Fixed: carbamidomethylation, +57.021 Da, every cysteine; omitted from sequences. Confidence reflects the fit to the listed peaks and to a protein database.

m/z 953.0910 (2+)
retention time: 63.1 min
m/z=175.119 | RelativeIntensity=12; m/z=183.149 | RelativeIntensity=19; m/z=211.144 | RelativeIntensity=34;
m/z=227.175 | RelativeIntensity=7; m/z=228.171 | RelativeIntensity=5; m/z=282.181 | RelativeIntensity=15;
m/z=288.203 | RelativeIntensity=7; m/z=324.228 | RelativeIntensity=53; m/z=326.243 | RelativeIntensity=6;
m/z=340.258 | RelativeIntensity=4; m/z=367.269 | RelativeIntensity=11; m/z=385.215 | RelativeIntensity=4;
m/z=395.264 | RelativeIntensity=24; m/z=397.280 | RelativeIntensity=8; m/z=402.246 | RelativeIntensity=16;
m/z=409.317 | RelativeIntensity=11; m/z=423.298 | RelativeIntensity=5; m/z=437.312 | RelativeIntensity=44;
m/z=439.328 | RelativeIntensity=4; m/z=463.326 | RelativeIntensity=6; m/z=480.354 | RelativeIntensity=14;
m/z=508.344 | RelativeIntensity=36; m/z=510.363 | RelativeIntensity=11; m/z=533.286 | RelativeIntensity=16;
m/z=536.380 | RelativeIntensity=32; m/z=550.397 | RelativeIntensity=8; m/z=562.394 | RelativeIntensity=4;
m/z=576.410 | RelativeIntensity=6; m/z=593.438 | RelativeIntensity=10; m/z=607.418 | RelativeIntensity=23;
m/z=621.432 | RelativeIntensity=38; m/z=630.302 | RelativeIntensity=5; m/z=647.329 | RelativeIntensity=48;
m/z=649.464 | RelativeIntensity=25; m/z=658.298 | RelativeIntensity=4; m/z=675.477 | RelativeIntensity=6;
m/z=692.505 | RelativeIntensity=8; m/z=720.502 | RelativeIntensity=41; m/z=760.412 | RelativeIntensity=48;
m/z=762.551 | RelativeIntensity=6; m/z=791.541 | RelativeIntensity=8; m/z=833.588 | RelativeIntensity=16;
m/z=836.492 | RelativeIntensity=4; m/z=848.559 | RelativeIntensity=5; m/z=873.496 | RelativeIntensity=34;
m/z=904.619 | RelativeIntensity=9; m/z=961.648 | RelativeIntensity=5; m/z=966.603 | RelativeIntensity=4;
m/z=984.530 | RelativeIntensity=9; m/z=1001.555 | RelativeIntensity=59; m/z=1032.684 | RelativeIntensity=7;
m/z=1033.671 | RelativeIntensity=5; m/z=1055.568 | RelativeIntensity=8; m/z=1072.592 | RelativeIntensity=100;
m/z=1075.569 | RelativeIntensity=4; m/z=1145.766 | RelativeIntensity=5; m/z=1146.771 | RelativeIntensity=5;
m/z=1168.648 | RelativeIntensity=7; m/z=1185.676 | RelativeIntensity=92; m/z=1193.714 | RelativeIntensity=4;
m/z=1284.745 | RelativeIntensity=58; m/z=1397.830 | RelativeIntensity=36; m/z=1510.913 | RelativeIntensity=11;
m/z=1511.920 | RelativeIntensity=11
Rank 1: LAPLLLVLAQLINMNLR (0.99)
Modifications: none
Molecular formula: C88H157N23O21S
Monoisotopic mass: 1904.1645 Da
Precursor error: +1.5 ppm
Share of listed intensity explained: 89%
Bonds covered: 14 of 16
Protein's organism: Homo sapiens
Order taken from the database: L1-P3
Fragment annotation: 175.119 is y1; 183.149 is int(PL-28); 211.144 is int(PL); 227.175 is int(LL); 282.181 is b3; 288.203 is y2; 324.228 is int(PLL); 326.243 is int(LLV); 340.258 is int(LLL); 367.269 is a4; 385.215 is y3-17; 395.264 is b4; 397.280 is int(LVLA); 402.246 is y3; 437.312 is int(PLLL); 439.328 is int(LLLV); 480.354 is a5; 508.344 is b5; 533.286 is y4; 536.380 is int(PLLLV); 593.438 is a6; 621.432 is b6; 630.302 is y5-17; 647.329 is y5; 649.464 is int(PLLLVL); 692.505 is a7; 720.502 is b7; 760.412 is y6; 833.588 is b8; 873.496 is y7; 904.619 is b9; 984.530 is y8-17; 1001.555 is y8; 1032.684 is b10; 1055.568 is y9-17; 1072.592 is y9; 1145.766 is b11; 1146.771 is b11 isotope; 1168.648 is y10-17; 1185.676 is y10; 1284.745 is y11; 1397.830 is y12; 1510.913 is y13; 1511.920 is y13 isotope

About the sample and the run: Organism of origin: Homo sapiens. Proteins were digested with trypsin. Fragmentation by HCD.